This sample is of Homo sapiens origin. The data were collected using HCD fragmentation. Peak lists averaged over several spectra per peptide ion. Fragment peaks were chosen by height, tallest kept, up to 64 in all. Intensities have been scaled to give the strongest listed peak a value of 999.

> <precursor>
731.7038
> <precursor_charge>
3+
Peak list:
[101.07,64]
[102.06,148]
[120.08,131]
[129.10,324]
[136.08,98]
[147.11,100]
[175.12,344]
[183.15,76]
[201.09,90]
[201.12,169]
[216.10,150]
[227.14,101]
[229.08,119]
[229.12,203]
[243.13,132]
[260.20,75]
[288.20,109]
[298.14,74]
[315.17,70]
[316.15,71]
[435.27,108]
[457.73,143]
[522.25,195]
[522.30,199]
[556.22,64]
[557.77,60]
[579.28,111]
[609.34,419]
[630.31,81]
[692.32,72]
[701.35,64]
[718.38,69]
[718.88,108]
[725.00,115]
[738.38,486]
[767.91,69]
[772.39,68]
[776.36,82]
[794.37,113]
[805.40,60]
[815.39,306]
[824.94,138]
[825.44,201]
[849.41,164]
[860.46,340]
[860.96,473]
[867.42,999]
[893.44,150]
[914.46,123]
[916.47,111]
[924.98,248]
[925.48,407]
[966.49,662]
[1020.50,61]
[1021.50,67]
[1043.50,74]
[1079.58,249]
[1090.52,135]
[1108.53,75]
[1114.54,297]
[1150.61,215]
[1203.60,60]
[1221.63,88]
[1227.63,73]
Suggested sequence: C(cam)ALQRQLEDLVEELSFSR (0.95)
PTMs: carbamidomethylation on C1
From protein: A-kinase anchor protein 9 (AKAP9, Q99996)
Organism: Homo sapiens
Residues whose order the peaks leave open: C1-L3, Q6-D9, L14-S17
Annotated peaks:
175.12	y1
609.34	y5
738.38	y6
867.42	y7
966.49	y8
1079.58	y9
860.96	y14^2
924.98	y15^2
315.17	b5^2
1114.54	b9
557.77	b9^2
1227.63	b10
916.47	y15-NH3^2
201.12	LS internal
229.12	DL internal
243.13	LE internal
101.07	Imm-Q
102.06	Imm-E
120.08	Imm-F
925.48	y15^2 iso1